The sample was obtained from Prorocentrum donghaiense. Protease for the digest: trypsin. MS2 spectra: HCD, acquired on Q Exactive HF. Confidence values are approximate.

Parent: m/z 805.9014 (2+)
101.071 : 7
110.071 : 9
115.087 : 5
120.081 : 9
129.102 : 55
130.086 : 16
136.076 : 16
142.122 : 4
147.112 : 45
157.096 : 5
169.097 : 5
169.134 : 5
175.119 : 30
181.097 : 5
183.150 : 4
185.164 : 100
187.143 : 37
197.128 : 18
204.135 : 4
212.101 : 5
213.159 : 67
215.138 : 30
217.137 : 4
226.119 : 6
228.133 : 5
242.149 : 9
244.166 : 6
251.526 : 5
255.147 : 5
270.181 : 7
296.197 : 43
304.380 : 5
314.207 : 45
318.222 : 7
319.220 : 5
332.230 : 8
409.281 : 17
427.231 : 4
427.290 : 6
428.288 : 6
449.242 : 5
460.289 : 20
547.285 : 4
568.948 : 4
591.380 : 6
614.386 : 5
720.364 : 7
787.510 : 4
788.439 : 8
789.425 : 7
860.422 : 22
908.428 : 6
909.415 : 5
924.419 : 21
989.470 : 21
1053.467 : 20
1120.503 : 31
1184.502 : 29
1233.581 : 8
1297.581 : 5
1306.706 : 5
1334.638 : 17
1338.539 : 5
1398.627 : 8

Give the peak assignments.
101.071	imm. Q
129.102	y1-H2O
130.086	y1-NH3
147.112	y1
185.164	a2
187.143	int. IT-CO
197.128	int. IT-H2O
213.159	b2
215.138	int. IT
296.197	b3-H2O
314.207	b3
332.230	y3
409.281	b4-H2O
427.290	b4
460.289	y4
720.364	y6
860.422	y8-CH4SO
924.419	y8
989.470	y9-CH4SO
1053.467	y9
1120.503	y10-CH4SO
1184.502	y10
1297.581	y11
1334.638	y12-CH4SO
1398.627	y12

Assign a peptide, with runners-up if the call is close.
1) VITLMEGM[+15.9949]MEQGKK 90%
2) VITLMEGMM[+15.9949]EQGKK 10%
Localization is not certain.

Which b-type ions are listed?
b2, b3 and b4.

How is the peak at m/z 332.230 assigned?
The peak at m/z 332.230 belongs to y3, i.e. the last 3 residues (GKK), charge 1+.

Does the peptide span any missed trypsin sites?
Missed sites: 1, after K13.

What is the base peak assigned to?
The signal at m/z 185.164 corresponds to a2, namely the first 2 residues (VI), charge 1+, minus CO.